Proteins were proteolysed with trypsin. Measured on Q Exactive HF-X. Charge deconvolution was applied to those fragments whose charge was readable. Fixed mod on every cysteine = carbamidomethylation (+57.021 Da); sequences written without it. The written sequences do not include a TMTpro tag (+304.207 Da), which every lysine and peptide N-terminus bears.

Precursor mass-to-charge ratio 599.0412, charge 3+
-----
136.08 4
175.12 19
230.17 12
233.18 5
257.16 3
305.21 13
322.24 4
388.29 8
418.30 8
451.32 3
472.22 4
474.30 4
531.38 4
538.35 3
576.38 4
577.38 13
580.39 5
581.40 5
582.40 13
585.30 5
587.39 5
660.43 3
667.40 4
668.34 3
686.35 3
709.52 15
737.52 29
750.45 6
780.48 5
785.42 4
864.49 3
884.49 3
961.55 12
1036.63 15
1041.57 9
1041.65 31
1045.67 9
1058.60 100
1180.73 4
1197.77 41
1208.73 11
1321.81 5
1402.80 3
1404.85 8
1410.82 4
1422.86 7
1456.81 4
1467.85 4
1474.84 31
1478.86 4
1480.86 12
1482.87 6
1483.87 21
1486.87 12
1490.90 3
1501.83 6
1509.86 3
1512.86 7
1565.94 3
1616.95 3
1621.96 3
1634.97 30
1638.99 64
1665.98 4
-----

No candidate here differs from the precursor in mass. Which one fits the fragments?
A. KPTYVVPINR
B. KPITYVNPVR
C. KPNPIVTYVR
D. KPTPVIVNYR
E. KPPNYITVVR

Choose E, KPPNYITVVR. Match counts for b and y ions: 5 for A, 4 for B, 6 for C, 4 for D and 12 for E.

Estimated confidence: near certain, 99%
Explained peaks: 1058.60 -> y9 | 737.52 -> b1 | 175.12 -> y1 | 709.52 -> a1 | 305.21 -> tag ion | 961.55 -> y8 | 1208.73 -> b5 | 1045.67 -> b4 | 1041.57 -> y9-NH3 | 1404.85 -> b7-H2O | 1422.86 -> b7 | 750.45 -> y6 | 585.30 -> int(PPNYI) | 1321.81 -> b6 | 587.39 -> y5 | 474.30 -> y4 | 136.08 -> imm. Y | 472.22 -> int(PPNY) | 1180.73 -> a5 | 686.35 -> int(PPNYIT) | 864.49 -> y7 | 257.16 -> y2-NH3